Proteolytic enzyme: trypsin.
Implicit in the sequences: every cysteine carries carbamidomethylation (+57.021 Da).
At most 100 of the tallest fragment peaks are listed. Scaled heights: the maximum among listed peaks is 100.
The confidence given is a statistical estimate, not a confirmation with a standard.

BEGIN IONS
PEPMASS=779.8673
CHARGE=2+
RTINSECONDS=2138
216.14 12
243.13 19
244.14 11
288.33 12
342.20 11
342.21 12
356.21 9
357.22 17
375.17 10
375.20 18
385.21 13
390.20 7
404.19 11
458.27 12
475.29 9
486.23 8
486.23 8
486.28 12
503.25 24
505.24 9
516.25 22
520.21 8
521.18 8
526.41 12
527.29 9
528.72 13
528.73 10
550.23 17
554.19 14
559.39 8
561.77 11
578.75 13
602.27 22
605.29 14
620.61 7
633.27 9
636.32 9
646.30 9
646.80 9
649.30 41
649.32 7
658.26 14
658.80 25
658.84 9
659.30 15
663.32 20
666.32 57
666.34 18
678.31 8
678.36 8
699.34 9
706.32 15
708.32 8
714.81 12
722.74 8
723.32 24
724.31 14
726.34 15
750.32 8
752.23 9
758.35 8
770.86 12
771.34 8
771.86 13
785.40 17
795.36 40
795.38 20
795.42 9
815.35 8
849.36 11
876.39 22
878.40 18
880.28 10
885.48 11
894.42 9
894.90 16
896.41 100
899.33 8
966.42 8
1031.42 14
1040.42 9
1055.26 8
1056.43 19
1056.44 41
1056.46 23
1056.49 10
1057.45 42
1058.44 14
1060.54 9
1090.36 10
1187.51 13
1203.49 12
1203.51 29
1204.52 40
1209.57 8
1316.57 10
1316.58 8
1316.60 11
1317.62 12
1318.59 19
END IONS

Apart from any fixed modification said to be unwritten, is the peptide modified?
No, nothing to report.

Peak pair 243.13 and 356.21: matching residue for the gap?
A gap of 113.08 fits leucine or isoleucine (L/I), residue mass 113.08.

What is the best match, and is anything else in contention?
- IELFCTEYQNNK [0.99]

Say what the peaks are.
- 896.41: y7
- 666.32: y5
- 1057.45: y8 13C
- 649.30: y5-NH3
- 1056.44: y8
- 1204.52: y9 13C
- 795.36: y6
- 1203.51: y9
- 658.80: y10^2
- 723.32: y11^2
- 503.25: y4
- 1056.46: b8
- 602.27: y9^2
- 663.32: b5
- 243.13: b2
- 878.40: y7-H2O
- 375.20: y3
- 550.23: int. ELFC
- 554.19: int. CTEY
- 528.72: y8^2
- 770.86: prec-H2O^2
- 714.81: y11-NH3^2
- 1316.60: y10
- 356.21: b3
- 486.23: y4-NH3
- 771.34: prec-NH3^2
- 520.21: y8-NH3^2
- 390.20: int. ELF

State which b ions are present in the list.
b2, b3, b5 and b8.

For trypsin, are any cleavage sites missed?
Count: 0.

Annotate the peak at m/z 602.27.
m/z 602.27 represents y9^2, namely the last 9 residues (FCTEYQNNK), charge 2+.